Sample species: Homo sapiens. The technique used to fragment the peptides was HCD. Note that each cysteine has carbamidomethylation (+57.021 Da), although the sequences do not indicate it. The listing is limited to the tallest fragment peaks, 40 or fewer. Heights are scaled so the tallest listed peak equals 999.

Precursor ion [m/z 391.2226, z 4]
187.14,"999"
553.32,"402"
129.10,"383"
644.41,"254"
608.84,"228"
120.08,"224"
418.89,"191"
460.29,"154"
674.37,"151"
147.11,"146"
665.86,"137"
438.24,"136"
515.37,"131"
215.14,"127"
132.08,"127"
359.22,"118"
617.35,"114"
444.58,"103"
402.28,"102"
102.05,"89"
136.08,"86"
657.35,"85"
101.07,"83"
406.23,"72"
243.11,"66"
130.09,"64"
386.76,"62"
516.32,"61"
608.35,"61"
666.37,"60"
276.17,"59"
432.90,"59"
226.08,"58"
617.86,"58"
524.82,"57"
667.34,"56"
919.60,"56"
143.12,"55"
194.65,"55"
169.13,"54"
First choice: TLNQGEFKELVRK
Confidence: 99%
Close rivals: none in contention
Formula: C69H116N20O21; Monoisotopic mass: 1560.8624 Da; Mass error: -0.7 ppm; Matched intensity: 71%; Protein: Protein S100-A9 (S100A9, P06702); Residues: 31-43; Observed mass: 1560.861 Da
Assignments: 101.07 [immonium Q], 102.05 [immonium E], 120.08 [immonium F], 129.10 [y1-H2O+], 130.09 [y1-NH3+], 147.11 [y1+], 187.14 [a2+], 215.14 [b2+], 243.11 [internal-NQ], 276.17 [internal-FK], 386.76 [y6++], 402.28 [y3+], 460.29 [y7++], 515.37 [y4+], 553.32 [y9++], 608.84 [y10-NH3++], 617.35 [y10++], 644.41 [y5+], 665.86 [y11-NH3++], 674.37 [y11++]